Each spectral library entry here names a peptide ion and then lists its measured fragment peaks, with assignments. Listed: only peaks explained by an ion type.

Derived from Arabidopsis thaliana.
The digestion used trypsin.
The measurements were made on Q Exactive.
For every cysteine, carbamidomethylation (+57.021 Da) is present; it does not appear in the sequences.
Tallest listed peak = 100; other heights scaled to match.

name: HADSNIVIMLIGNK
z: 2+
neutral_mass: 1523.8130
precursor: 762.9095
mass_to_charge: [110.0716,129.1023,130.0862,147.1128,181.1082,209.1038,244.1292,261.1564,306.1181,318.1772,324.1306,369.1782,425.7231,430.1914,431.2605,525.2020,544.3493,638.2869,737.3541,788.4694,850.4462,981.4832,1094.5544]
ab: [100,95,22,33,30,58,10,9,6,34,10,13,2,9,22,7,10,29,38,5,20,22,8]
label: ["imm H","y1-H2O","y1-NH3","y1","a2","b2","y2-NH3","y2","b3-H2O","y3","b3","b7^2+","b8^2+","internal-DSNI","y4","b5","y5","b6","b7","y7","b8","b9","b10"]
Estimated confidence: 90%

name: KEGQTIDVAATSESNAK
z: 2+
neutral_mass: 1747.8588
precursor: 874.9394
mass_to_charge: [129.1023,147.1123,218.1497,240.1354,331.1604,332.1927,419.2239,736.3415,757.3452,772.3788,807.3822,871.4636,878.4137,1092.5193]
ab: [100,34,40,33,27,32,49,57,57,34,33,46,44,57]
label: ["y1-H2O","y1","y2","b2-H2O","internal-AATS","y3","y4","y7","b15-H2O^2+","b7","y8","b8","y9","y11"]
Estimated confidence: 99%